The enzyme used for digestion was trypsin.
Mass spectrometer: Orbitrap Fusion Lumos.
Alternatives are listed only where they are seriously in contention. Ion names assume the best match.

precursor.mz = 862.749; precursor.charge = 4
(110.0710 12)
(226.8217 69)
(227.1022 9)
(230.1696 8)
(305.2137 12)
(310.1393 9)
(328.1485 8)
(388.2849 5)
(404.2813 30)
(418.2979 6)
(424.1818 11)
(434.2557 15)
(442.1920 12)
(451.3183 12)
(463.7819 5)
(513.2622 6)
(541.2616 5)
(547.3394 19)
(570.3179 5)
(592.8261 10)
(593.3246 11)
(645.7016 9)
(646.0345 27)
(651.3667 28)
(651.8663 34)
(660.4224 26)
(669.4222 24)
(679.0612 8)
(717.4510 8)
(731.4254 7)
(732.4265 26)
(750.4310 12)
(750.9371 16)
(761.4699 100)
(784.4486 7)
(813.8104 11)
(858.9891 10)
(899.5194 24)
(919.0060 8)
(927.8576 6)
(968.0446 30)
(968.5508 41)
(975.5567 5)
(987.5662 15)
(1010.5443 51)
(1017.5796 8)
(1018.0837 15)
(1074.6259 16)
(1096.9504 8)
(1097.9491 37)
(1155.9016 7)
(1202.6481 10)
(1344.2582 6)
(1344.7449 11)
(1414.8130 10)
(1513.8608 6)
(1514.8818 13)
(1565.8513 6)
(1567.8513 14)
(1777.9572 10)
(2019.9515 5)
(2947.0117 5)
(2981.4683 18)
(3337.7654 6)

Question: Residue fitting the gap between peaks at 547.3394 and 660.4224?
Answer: Gap 113.0830: leucine or isoleucine (L/I), residue mass 113.0841.

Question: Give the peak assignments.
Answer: 451.32 y1; 669.42 y3; 784.45 y4; 1010.54 y6; 750.43 y8²⁺; 899.52 y11²⁺; 968.04 y12²⁺; 645.70 y12³⁺; 1017.58 y13²⁺; 1344.26 y19²⁺; 434.26 b1; 547.34 b2; 660.42 b3; 761.47 b4; 987.57 b6; 1202.65 b8; 1414.81 b10; 1513.86 b11; 310.14 internal-TPE-H2O; 328.15 internal-TPE; 442.19 internal-PETN; 541.26 internal-PETNV; 717.45 internal-NLGK[TMTpro]; 110.07 H immonium; 305.21 intact tag; 750.94 y8²⁺ M+1; 968.55 y12²⁺ M+1; 1018.08 y13²⁺ M+1

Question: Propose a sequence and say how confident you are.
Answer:
1. [TMTpro]-EILTPETNVLVHANLGK[TMTpro]PEDFAK[TMTpro] [near certain]

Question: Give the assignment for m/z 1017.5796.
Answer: m/z 1017.5796 = y13²⁺; the last 13 residues (VHANLGKPEDFAK), charge 2+.

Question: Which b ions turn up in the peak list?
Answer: b1, b2, b3, b4, b6, b8, b10 and b11.

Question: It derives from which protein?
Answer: Serine protease, subtilase family (Bd2269, Q6MKV8), residues 369 to 391.

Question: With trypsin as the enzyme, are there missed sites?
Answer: Missed cleavages: none.